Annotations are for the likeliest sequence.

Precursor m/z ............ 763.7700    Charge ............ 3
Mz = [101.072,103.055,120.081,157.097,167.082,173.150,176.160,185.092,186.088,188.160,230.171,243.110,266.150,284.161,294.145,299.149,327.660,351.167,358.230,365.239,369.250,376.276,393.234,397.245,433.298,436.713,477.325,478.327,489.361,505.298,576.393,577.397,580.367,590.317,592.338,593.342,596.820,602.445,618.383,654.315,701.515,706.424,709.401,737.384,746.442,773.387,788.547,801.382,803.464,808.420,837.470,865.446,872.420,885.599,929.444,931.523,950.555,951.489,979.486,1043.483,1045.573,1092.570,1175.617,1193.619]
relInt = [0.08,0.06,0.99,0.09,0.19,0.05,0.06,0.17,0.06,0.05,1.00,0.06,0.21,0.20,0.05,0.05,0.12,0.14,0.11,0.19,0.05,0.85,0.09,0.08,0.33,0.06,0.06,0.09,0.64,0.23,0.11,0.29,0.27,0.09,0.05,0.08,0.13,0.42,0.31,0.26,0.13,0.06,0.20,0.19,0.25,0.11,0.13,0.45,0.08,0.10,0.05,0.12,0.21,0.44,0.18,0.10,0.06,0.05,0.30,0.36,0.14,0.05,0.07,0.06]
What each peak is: {"120.081": "imm(F)", "157.097": "internal-PS-CO", "167.082": "internal-PS-H2O", "185.092": "internal-PS", "230.171": "tag ion", "243.110": "internal-AGN", "266.150": "internal-PSV-H2O", "284.161": "internal-PSV", "365.239": "a1", "376.276": "y1", "393.234": "b1", "397.245": "internal-PSVI", "489.361": "y2", "590.317": "b4-CH4SO", "602.445": "y3", "654.315": "b4", "701.515": "y4", "737.384": "b5-CH4SO", "773.387": "a5", "788.547": "y5", "801.382": "b5", "808.420": "b6-CH4SO", "865.446": "b7-CH4SO", "872.420": "b6", "885.599": "y6", "929.444": "b7", "979.486": "b8-CH4SO", "1043.483": "b8", "1092.570": "b9-CH4SO", "1193.619": "b10-CH4SO"}
Ranking: {"(+229.16)-YM(+15.99)GGFAGNITFPSVILK(+229.16)": "90%"}
Mods: a TMT 6/10/11-plex tag on the N-terminus, oxidation on M2 and a TMT 6/10/11-plex tag on K17; Molecular formula: C102[13C]8H171N21[15N]2O27S; Precursor error: +10.3 ppm; Protein: NADH dehydrogenase [ubiquinone] 1 beta subcomplex subunit 3 (Ndufb3, Q9CQZ6); Location: 59-75; Taxon: Mus musculus; Order not fixed by the main ion series: M2-G4, I9-F11

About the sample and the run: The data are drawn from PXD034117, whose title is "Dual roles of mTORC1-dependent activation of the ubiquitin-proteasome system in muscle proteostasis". Organism(s): Mus musculus. Sample details: material: skeletal muscle. Enzyme used for proteolysis: trypsin. Source instrument: Q Exactive HF.